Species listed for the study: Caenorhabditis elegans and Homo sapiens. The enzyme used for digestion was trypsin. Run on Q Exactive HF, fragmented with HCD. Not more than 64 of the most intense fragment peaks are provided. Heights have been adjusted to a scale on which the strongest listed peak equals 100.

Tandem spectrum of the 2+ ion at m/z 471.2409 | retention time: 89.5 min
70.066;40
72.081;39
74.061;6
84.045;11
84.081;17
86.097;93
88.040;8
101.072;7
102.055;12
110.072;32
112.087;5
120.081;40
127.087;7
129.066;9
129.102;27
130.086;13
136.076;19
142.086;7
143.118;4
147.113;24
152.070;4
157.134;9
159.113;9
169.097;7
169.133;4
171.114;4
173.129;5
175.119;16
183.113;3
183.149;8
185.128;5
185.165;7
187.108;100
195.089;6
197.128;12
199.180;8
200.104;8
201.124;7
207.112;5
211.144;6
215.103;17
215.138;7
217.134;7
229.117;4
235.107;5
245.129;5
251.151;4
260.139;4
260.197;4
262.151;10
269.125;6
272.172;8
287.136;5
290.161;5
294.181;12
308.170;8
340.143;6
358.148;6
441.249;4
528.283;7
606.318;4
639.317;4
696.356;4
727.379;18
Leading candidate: DVAQSFFK
How sure: 0.98
Modified residues: none
Elemental formula: C44H64N10O13
Share of listed intensity explained: 44%
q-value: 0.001
Species: Caenorhabditis elegans
Peaks accounted for:
y1+ 147.113
y2+ 294.181
y3+ 441.249
y4+ 528.283
y6+ 727.379
b2+ 215.103
y1-H2O+ 129.102
y1-NH3+ 130.086
y5-NH3+ 639.317
a1+ 88.040
a2+ 187.108
int(AQS-H2O) 269.125
int(AQS) 287.136
immonium V 72.081
immonium Q-NH3 84.045
immonium K-NH3 84.081
immonium Q 101.072
immonium F 120.081